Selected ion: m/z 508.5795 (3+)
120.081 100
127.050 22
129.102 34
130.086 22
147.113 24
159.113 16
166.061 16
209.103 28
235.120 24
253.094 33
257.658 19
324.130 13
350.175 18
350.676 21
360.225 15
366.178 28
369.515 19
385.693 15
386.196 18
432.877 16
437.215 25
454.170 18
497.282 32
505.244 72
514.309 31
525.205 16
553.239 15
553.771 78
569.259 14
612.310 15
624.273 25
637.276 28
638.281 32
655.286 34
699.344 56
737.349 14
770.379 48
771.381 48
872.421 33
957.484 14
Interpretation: LDHAMSVASDHNVK
Estimated confidence: confident, 99%
Elemental formula: C63H102N20O22S | Calculated mass: 1522.7198 Da | Precursor mass error: -2.1 ppm | Bond coverage: 9 of 13 | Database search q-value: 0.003 | Protein: PAX3- and PAX7-binding protein 1 (PAXBP1, Q9Y5B6) | Location: 895-908 | Residues whose order the peaks leave open: L1-H3, M5-S6, N12-V13
Annotated peaks:
- 129.102: y1-H2O+
- 130.086: y1-NH3+
- 147.113: y1+
- 324.130: internal DHA
- 350.175: y6++
- 360.225: y3+
- 366.178: b3+
- 385.693: y7++
- 437.215: b4+
- 454.170: internal SDHN
- 497.282: y4+
- 612.310: y5+
- 637.276: b6-H2O+
- 655.286: b6+
- 699.344: y6+
- 770.379: y7+

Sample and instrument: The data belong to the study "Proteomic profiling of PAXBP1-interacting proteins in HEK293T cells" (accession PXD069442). Sampled organism(s): Homo sapiens. Protease for the digest: trypsin. Which instrument and fragmentation? Orbitrap Fusion and HCD.